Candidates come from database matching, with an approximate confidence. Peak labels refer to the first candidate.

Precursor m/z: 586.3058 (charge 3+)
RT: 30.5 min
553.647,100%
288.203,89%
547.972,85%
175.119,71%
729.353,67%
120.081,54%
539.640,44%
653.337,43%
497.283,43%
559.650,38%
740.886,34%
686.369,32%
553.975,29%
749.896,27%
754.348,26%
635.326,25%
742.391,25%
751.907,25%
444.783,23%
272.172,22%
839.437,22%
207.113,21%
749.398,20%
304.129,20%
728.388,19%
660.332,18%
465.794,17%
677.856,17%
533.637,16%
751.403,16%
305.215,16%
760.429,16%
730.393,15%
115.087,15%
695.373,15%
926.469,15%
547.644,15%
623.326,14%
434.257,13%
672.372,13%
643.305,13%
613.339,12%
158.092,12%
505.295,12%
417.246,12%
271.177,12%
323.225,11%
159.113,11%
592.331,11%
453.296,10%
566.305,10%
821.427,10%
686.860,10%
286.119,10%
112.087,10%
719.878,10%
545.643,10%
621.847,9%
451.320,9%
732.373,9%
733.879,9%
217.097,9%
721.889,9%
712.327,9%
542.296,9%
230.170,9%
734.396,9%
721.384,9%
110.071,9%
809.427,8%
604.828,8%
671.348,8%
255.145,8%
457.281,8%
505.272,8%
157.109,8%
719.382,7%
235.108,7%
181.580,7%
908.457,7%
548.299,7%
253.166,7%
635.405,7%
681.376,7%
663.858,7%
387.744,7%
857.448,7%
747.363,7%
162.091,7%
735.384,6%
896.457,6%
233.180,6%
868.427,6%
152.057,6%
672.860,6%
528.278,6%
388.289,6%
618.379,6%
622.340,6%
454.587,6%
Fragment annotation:
| m/z | ion |
|---|---|
| 175.119 | y1 +R |
| 288.203 | y2 +L |
| 417.246 | y3 +E |
| 660.332 | y5 +NE |
| 434.257 | b1 +[+304.2071]-E |
| 505.295 | b2 +A |
| 618.379 | b3 +L |
| 387.744 | b4++ +R |
| 465.794 | b5++ +R |
| 157.109 | y1-H2O |
| 158.092 | y1-NH3 |
| 271.177 | y2-NH3 |
| 528.278 | y4-H2O |
| 643.305 | y5-NH3 |
| 729.353 | y6-H3PO4 |
| 613.339 | y10-H3PO4++ |
| 457.281 | b5-NH3++ |
| 621.847 | b8-H3PO4++ |
| 686.369 | b9-H3PO4++ |
| 553.647 | p-H3PO4+++ |
| 112.087 | immonium R-NH3 |
| 305.215 | tag ion |
Ranked matches:
1. [+304.2071]-EALRRS[+79.9663]NEELR 0.99
Elemental formula: C63[13C]7H123N22[15N]2O26P
Mass error: +0.1 ppm
Share of listed intensity explained: 32%
Bond coverage: 9 of 10
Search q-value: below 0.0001
Taxon: Homo sapiens
Precursor neutral mass: 1755.896 Da

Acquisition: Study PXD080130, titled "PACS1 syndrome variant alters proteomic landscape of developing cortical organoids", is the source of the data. The sample comes from Homo sapiens. Conditions of this sample: material: cortical organoids. The protease used was trypsin. Acquisition: HCD on Orbitrap Fusion Lumos.